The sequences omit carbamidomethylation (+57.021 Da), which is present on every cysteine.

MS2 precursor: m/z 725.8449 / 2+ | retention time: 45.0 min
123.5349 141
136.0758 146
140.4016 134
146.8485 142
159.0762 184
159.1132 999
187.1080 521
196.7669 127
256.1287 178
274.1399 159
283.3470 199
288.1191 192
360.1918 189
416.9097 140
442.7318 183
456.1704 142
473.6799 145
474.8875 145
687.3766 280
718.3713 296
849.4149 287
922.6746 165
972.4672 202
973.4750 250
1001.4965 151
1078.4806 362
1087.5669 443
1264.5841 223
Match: SVSVDNMSADQVAK (0.90)
Theoretical neutral mass: 1449.6770 Da
Cleavages seen: 5 of 13
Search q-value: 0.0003
Precursor neutral mass: 1449.675 Da
Order taken from the database: S1-V2, D5-N6, S8-K14
Fragment annotation:
159.0762 → int. SA
159.1132 → a2
187.1080 → b2
256.1287 → b3-18
274.1399 → b3
718.3713 → y7
849.4149 → y8
1078.4806 → y10
1264.5841 → y12

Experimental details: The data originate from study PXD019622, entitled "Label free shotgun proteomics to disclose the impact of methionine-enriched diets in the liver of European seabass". This sample is of Dicentrarchus labrax origin. Recorded for this sample: material: liver; time: 85 days of feeding. The sample was digested using trypsin. Which instrument? Q Exactive.